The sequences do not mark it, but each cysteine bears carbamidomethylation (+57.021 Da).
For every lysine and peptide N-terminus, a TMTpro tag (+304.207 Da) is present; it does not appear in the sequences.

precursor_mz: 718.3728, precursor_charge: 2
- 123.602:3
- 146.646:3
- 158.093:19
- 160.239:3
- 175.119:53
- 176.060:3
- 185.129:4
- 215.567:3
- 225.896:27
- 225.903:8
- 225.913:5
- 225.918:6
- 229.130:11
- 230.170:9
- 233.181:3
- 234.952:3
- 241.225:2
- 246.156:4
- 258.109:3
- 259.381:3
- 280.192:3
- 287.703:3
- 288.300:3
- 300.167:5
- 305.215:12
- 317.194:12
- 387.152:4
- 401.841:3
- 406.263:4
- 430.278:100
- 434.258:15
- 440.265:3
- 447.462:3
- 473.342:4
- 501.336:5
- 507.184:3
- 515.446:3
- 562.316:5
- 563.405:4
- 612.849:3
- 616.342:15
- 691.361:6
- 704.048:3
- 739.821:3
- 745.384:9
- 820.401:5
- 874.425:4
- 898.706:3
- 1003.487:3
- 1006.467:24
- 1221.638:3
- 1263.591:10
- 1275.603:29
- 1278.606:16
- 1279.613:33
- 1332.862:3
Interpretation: EQEEADIAAR, 0.99
Modifications: only the fixed ones
Molecular formula: C53[13C]7H99N15[15N]2O23
Backbone bonds with an ion: 8 of 9
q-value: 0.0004
Measured neutral mass: 1434.731 Da
Fragment assignments:
- 430.278: y4
- 175.119: y1
- 1006.467: b6
- 158.093: y1-NH3
- 434.258: b1
- 616.342: y6
- 305.215: whole tag
- 317.194: y3
- 229.130: y2-NH3
- 745.384: y7
- 691.361: b3
- 300.167: y3-NH3
- 820.401: b4
- 562.316: b2
- 387.152: int(QEE)
- 246.156: y2
- 185.129: int(IA)
- 406.263: a1
- 874.425: y8
- 258.109: int(QE)

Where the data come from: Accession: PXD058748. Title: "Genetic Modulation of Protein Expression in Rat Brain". The sample derives from Rattus norvegicus. Recorded for this sample: material: whole brain. The sample was digested using trypsin. The instrument in this experiment was Orbitrap Fusion; ions were fragmented by HCD.